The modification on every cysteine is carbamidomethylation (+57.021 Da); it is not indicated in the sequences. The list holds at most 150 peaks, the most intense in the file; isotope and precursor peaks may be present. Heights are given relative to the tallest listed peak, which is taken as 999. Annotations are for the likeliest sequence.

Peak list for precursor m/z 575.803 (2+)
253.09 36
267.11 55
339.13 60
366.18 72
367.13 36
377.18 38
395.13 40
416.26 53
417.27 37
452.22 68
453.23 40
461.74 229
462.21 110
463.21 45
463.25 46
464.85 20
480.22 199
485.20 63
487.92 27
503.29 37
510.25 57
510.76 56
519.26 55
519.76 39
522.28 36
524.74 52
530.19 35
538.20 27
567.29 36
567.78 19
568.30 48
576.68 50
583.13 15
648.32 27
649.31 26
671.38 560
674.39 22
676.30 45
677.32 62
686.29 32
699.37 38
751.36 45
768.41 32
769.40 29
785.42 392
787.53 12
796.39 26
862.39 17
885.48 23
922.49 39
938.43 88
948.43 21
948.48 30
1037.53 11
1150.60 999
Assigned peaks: 366.18 = b3, 416.26 = y4, 453.23 = b9^2+, 461.74 = y9^2+, 462.21 = b4-18, 480.22 = b4, 503.29 = y5, 510.25 = y10-18^2+, 519.26 = y10^2+, 519.76 = y10^2+ isotope, 567.29 = parent-17^2+, 648.32 = b6, 671.38 = y7, 768.41 = y8-17, 785.42 = y8, 922.49 = y9, 1037.53 = y10, 1150.60 = parent
Ranked matches:
- IDHNPASGIAR | 0.99
PTMs: none
Calculated mass: 1149.5891 Da
Bonds covered: 7 of 10
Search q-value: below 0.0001
Observed mass: 1149.591 Da
Order not shown by the fragments: P5-A6, G8-I9, A10-R11

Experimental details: Source organism: Flavobacterium johnsoniae. Conditions of this sample: medium: CYE medium. Proteolytic enzyme: trypsin. Instrument used: timsTOF Pro.